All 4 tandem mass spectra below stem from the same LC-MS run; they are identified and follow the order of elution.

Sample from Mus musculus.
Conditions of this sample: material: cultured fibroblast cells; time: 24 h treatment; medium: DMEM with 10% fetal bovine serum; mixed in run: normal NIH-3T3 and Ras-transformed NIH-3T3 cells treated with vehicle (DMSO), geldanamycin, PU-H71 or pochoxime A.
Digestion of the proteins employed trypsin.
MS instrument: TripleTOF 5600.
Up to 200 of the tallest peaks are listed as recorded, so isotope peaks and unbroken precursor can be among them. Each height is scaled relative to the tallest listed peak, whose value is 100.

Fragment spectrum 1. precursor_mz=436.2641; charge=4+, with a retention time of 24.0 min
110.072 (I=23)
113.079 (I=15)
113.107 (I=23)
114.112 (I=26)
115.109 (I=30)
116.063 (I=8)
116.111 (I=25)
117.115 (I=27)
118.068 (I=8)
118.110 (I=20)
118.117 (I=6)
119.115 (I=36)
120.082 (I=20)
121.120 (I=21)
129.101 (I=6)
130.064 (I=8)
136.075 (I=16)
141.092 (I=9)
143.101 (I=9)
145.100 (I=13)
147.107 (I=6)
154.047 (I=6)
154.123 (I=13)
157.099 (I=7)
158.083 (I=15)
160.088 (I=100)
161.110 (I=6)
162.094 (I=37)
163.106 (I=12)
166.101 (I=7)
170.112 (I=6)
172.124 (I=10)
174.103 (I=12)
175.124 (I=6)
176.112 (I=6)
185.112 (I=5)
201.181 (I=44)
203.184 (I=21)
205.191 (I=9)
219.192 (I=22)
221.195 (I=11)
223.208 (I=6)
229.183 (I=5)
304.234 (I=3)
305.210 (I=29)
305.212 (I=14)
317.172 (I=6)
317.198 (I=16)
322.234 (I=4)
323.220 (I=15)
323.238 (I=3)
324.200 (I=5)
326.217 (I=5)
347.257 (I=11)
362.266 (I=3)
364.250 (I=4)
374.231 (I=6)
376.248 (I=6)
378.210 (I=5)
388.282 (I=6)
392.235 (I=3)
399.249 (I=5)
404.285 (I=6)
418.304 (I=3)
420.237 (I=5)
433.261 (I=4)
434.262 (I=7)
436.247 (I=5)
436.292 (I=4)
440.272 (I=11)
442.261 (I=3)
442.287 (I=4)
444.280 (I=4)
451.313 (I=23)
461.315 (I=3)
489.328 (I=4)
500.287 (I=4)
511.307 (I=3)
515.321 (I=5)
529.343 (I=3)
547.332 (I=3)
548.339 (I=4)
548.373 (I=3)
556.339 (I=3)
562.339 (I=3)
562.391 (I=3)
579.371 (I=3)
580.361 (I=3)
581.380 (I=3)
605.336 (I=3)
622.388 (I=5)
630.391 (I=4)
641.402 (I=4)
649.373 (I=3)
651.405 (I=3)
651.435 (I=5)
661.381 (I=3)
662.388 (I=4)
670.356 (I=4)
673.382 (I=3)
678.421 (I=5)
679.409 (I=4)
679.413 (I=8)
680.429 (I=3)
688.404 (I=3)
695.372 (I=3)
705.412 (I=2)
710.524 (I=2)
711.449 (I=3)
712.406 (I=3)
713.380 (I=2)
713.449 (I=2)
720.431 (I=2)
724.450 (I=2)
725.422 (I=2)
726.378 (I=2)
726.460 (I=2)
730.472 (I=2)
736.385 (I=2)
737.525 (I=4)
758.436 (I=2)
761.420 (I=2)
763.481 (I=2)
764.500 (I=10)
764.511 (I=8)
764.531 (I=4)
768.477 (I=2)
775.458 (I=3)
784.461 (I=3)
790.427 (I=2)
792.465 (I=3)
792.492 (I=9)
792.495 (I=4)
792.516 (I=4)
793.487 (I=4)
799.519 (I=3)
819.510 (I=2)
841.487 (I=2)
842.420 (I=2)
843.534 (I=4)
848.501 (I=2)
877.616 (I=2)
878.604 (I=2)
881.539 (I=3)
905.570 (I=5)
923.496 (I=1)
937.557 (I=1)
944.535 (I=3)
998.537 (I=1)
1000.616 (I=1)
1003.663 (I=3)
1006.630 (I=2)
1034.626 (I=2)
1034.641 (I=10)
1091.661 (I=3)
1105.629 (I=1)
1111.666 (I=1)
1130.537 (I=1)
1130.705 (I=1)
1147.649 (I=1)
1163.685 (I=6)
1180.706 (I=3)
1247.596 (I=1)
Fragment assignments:
tag reporter	113.107
tag reporter	114.112
tag reporter	115.109
tag reporter	116.111
tag reporter	117.115
tag reporter	118.110
tag reporter	118.117
tag reporter	119.115
tag reporter	121.120
tag ion	305.210
b5-H2O^2+	444.280
y1	451.313
b1	461.315
b2-NH3	515.321
y2-NH3	562.339
y2	579.371
a3	651.435
b3-NH3	662.388
b3	679.413
a4	764.500
b4-NH3	775.458
b4	792.495
b5	905.570
a6	1006.630
b6	1034.641
b7	1163.685
Putative IDs:
1. [iTRAQ8plex]-RAFLIEEQK[iTRAQ8plex], 90%
Modified residues: an iTRAQ 8-plex tag on the N-terminus and an iTRAQ 8-plex tag on K9
Molecular formula: C65[13C]14H132N20[15N]2O21
Theoretical neutral mass: 1741.0348 Da
Explained intensity: 28%
Residues whose order the peaks leave open: A2-F3

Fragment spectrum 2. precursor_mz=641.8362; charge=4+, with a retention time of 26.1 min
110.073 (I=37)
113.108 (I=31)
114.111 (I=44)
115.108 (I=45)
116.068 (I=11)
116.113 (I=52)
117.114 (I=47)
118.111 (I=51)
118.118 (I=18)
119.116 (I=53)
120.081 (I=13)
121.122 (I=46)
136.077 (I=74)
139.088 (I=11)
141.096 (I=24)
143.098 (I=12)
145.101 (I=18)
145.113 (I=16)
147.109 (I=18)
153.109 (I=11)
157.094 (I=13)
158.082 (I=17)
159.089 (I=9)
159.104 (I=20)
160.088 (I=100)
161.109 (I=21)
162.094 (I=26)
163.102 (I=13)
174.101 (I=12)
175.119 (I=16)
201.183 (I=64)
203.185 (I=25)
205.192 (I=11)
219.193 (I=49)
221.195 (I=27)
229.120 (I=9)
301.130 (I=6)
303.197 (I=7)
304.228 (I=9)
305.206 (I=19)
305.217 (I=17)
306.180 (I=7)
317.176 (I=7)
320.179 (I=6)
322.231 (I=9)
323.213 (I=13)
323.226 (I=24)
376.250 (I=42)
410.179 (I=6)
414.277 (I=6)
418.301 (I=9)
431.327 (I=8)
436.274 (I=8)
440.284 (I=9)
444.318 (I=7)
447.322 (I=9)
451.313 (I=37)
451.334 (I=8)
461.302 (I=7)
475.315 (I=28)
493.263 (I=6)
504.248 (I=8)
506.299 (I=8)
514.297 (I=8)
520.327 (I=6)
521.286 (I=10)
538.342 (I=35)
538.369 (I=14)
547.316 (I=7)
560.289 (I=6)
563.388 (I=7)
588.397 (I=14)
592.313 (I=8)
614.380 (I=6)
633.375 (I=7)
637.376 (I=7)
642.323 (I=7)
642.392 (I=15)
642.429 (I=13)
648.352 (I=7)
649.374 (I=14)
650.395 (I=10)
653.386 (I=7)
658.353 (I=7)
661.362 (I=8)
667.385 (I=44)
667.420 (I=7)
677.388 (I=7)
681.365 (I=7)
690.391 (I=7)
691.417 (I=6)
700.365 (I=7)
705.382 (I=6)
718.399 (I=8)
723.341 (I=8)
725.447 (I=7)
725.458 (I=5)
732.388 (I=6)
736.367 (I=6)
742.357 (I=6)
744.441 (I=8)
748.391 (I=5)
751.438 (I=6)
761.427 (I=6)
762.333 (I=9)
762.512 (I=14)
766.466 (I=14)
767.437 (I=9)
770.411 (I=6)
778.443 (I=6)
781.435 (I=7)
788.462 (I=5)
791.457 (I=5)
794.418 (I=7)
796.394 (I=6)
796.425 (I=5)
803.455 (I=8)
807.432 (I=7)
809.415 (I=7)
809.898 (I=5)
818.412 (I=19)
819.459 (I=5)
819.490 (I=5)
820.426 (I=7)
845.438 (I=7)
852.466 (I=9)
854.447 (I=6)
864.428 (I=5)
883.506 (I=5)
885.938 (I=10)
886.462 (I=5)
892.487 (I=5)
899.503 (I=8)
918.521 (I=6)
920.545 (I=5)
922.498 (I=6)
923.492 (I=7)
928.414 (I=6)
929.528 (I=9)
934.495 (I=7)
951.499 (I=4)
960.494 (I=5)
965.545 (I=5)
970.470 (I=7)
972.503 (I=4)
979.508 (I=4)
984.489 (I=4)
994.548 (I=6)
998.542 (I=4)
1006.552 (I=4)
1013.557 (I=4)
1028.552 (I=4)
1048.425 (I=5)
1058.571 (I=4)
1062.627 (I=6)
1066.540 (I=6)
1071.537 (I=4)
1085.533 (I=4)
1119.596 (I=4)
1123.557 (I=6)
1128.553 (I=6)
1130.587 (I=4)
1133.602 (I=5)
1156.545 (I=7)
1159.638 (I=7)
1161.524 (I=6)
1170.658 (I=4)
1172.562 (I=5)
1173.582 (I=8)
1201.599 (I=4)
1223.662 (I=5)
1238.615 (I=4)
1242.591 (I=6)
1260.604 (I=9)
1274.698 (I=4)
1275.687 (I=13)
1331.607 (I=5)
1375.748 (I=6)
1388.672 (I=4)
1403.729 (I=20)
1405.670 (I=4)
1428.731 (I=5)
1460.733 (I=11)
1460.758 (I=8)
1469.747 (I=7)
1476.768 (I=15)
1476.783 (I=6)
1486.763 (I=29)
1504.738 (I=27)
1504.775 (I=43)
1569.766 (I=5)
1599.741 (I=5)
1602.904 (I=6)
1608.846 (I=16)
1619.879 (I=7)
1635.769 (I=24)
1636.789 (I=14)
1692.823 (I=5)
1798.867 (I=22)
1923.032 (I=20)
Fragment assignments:
immonium H	110.073
tag reporter	113.108
tag reporter	114.111
tag reporter	115.108
tag reporter	116.113
tag reporter	117.114
tag reporter	118.111
tag reporter	118.118
tag reporter	119.116
tag reporter	121.122
immonium Y	136.077
b1	376.250
a2	447.322
y1	451.313
b2	475.315
b6-NH3^2+	514.297
y2	538.342
b3	588.397
y3-H2O	649.374
y3	667.385
b4	725.458
y4	766.466
b11-H2O^2+	809.415
b11-NH3^2+	809.898
b11^2+	818.412
y5	929.528
b7	1159.638
b8	1274.698
y9-NH3	1388.672
b9	1403.729
y9	1405.670
a10	1476.768
b10-H2O	1486.763
b10	1504.775
b12	1798.867
Putative IDs:
1. [iTRAQ8plex]-AVIHYRDDETMYVESK[iTRAQ8plex], 99%
Modified residues: an iTRAQ 8-plex tag on the N-terminus and an iTRAQ 8-plex tag on K16
Molecular formula: C99[13C]14H178N28[15N]2O35S
Theoretical neutral mass: 2563.3202 Da
Explained intensity: 37%
Residues whose order the peaks leave open: Y5-D7

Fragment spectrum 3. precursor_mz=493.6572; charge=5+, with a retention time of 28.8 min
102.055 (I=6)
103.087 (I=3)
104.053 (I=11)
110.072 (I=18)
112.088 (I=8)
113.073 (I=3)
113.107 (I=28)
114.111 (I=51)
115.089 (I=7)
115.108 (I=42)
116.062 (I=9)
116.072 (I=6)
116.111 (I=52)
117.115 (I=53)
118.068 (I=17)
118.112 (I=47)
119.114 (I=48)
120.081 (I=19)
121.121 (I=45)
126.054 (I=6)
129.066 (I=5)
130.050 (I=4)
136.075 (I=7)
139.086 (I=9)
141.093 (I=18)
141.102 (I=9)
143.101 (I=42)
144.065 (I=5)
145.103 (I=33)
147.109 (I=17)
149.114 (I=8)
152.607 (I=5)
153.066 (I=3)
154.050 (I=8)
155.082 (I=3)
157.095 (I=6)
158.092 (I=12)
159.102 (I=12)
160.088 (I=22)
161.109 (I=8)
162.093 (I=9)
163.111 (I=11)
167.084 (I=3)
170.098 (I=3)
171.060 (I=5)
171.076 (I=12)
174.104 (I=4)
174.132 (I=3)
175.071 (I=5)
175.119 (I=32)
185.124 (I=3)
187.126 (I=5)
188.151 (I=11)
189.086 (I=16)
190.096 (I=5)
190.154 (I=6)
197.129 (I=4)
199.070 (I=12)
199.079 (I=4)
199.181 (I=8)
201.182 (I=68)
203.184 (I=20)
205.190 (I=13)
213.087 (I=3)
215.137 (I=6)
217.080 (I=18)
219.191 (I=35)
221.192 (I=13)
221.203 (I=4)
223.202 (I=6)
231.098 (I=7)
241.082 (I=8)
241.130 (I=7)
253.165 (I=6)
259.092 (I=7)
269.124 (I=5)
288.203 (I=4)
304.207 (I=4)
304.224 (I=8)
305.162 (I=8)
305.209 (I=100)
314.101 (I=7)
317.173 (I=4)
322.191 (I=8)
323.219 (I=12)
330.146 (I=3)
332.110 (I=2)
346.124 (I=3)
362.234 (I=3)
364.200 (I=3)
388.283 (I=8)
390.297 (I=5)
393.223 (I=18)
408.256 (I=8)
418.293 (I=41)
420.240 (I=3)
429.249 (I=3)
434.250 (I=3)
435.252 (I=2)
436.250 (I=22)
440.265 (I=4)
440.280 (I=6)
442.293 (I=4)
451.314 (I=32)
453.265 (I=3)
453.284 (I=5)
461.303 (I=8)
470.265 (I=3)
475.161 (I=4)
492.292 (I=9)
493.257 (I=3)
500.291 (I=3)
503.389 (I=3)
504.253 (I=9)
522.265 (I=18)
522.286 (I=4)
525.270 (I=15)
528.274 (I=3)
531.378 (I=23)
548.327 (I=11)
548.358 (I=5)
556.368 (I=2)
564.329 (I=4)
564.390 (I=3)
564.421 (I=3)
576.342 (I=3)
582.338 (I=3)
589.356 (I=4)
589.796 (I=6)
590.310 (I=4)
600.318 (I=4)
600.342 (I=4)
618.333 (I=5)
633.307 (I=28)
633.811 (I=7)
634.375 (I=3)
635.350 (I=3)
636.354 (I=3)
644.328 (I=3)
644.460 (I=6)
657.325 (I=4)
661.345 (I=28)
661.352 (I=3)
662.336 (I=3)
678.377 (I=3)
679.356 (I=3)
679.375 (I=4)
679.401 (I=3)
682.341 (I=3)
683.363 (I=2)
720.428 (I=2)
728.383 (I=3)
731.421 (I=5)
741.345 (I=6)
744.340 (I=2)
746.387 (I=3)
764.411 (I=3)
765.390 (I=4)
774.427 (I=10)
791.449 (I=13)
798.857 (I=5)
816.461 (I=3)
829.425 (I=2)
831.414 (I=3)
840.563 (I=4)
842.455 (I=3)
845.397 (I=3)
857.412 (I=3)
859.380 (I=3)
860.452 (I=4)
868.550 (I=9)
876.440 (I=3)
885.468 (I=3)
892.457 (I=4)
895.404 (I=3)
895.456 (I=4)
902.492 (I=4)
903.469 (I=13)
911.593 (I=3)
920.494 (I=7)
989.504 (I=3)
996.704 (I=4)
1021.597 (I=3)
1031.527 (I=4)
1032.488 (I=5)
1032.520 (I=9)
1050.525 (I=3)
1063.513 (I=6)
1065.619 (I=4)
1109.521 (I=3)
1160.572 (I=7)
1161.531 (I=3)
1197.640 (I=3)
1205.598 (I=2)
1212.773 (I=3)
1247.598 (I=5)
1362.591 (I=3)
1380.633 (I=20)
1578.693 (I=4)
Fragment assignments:
immonium E	102.055
immonium M	104.053
tag reporter	113.107
tag reporter	114.111
tag reporter	115.108
tag reporter	116.111
tag reporter	117.115
tag reporter	118.112
tag reporter	119.114
tag reporter	121.121
y1-NH3	158.092
y1	175.119
y2-NH3	305.162
tag ion	305.209
int DTD	332.110
int SEE	346.124
y3	393.223
a1	408.256
b1	436.250
y4-H2O	504.253
y4	522.265
y8^2+	525.270
int EEIR	528.274
y9^2+	589.796
y10^2+	633.307
y10^2+ M+1	633.811
y5-NH3	661.345
y12^2+	741.345
int K[iTRAQ8plex]DTD	764.411
y6-NH3	774.427
y6	791.449
y13^2+	798.857
b2	868.550
y7-NH3	903.469
y7	920.494
y8-H2O	1031.527
y9-H2O	1160.572
y10-H2O	1247.598
y11	1380.633
y13-H2O	1578.693
Putative IDs:
1. [iTRAQ8plex]-MK[iTRAQ8plex]DTDSEEEIREAFR, 99%
Modified residues: an iTRAQ 8-plex tag on the N-terminus and an iTRAQ 8-plex tag on K2
Molecular formula: C90[13C]14H170N28[15N]2O36S
Theoretical neutral mass: 2463.2525 Da
Explained intensity: 42%
Residues whose order the peaks leave open: I10-R11, A13-F14

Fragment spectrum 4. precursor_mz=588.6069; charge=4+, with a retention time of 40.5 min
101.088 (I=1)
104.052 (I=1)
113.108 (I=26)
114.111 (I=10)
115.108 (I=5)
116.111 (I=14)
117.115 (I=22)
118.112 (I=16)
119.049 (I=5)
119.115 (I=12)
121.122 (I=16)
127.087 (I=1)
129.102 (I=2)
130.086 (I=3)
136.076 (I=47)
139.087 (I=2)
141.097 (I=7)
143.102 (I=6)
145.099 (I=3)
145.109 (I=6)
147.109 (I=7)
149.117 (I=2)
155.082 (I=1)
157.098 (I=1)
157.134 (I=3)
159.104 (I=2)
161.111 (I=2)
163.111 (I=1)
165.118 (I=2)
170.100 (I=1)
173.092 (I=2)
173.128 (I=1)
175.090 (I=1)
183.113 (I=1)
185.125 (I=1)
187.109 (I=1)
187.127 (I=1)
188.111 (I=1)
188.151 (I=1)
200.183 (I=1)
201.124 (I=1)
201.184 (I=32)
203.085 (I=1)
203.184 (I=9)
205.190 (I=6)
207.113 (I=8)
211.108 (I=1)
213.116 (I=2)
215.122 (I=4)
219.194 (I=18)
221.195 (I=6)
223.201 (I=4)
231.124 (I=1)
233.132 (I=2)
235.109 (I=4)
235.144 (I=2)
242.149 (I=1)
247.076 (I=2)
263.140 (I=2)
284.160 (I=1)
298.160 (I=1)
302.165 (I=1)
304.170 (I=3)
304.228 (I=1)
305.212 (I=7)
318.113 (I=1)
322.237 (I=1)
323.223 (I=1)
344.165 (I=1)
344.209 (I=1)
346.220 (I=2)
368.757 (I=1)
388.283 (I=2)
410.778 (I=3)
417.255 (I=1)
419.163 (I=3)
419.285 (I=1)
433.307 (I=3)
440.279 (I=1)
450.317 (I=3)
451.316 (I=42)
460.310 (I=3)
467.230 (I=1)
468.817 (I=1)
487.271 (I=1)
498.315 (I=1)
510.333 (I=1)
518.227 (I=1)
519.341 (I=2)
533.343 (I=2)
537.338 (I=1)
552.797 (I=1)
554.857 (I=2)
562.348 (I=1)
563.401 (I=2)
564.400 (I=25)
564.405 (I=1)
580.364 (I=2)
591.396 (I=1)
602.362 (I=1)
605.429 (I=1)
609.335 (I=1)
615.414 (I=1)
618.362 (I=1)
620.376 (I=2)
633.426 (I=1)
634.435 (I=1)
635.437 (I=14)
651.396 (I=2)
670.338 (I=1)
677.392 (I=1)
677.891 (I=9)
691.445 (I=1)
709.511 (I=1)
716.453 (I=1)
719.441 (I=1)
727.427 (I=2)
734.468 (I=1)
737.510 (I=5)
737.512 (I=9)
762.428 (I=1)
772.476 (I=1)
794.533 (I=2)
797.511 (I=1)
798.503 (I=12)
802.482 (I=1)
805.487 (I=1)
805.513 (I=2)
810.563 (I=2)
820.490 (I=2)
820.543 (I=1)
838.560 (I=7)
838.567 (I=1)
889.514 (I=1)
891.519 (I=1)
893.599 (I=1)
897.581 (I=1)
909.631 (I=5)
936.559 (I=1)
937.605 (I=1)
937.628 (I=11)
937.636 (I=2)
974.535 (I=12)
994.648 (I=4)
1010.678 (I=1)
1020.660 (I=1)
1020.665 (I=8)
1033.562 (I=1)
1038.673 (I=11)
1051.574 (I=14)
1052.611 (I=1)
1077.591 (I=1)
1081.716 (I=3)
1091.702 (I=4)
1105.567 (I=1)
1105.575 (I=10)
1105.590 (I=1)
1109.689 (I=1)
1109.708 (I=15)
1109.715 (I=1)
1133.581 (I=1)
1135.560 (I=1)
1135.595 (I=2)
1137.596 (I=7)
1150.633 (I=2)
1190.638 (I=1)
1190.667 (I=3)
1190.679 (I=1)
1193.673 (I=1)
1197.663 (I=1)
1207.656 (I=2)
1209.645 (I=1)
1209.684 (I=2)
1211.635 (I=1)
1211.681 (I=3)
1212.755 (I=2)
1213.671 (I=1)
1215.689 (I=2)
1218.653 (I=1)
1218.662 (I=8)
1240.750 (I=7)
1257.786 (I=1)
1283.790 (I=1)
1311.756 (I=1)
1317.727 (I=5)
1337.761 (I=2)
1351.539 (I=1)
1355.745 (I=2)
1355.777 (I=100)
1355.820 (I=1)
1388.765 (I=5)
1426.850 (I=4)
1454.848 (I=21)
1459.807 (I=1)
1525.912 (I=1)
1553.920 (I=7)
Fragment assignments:
immonium M	104.052
tag reporter	113.108
tag reporter	114.111
tag reporter	115.108
tag reporter	116.111
tag reporter	117.115
tag reporter	118.112
tag reporter	119.115
tag reporter	121.122
immonium Y	136.076
int TA-H2O	155.082
int TA	173.092
int TV-CO	173.128
int AM-CO	175.090
int TV-H2O	183.113
int TV	201.124
int AM	203.085
int YA-CO	207.113
int YA	235.109
int VY-CO	235.144
int MD	247.076
int VY	263.140
tag ion	305.212
int AMD	318.113
b2-H2O^2+	410.778
y1-H2O	433.307
y1	451.316
b3-H2O^2+	460.310
y2	564.400
y3	635.437
a1	709.511
b1	737.512
y4	798.503
a2	810.563
b2-H2O	820.543
b2	838.560
a3	909.631
b3	937.628
a4	1010.678
b4-H2O	1020.665
b4	1038.673
a5	1081.716
b5-H2O	1091.702
b5	1109.708
a6	1212.755
b6	1240.750
b7-H2O	1337.761
b7	1355.777
a8	1426.850
b8	1454.848
a9	1525.912
b9	1553.920
Putative IDs:
1. [iTRAQ8plex]-K[iTRAQ8plex]TVTAMDVVYALK[iTRAQ8plex], 99%
Modified residues: an iTRAQ 8-plex tag on the N-terminus, an iTRAQ 8-plex tag on K1 and an iTRAQ 8-plex tag on K13
Molecular formula: C86[13C]21H183N24[15N]3O28S
Theoretical neutral mass: 2350.4062 Da
Explained intensity: 61%
Residues whose order the peaks leave open: none